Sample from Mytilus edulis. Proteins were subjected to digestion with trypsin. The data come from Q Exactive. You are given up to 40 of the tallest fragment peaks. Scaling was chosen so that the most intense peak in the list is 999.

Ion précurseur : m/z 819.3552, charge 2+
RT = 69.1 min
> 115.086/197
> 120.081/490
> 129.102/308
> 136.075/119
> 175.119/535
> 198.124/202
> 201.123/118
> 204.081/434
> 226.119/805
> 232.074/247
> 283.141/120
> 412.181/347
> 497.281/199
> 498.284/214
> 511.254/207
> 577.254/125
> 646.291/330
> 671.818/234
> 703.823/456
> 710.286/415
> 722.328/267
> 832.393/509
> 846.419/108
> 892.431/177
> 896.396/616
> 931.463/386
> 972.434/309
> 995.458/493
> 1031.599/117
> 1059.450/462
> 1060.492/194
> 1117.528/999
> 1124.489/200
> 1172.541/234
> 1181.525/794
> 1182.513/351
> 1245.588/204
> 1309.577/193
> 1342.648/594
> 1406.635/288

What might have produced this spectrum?
C(cam)APQGEVSVSWM(ox)DR
Probability correct: 99%
Close rivals: none found

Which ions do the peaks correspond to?
  175.119 y1
  204.081 a2
  232.074 b2
  283.141 internal PQG
  412.181 internal PQGE
  511.254 internal PQGEV
  646.291 y11-H2O^2
  671.818 y12-CH4SO^2
  703.823 y12^2
  710.286 y5
  832.393 y7-CH4SO
  896.396 y7
  931.463 y8-CH4SO
  995.458 y8
  1117.528 y10-CH4SO
  1124.489 y9
  1181.525 y10
  1245.588 y11-CH4SO
  1309.577 y11
  1406.635 y12

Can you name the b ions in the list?
b2.

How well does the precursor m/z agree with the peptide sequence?
The theoretical value, m/z 819.3560, yields a relative error of -0.9 ppm.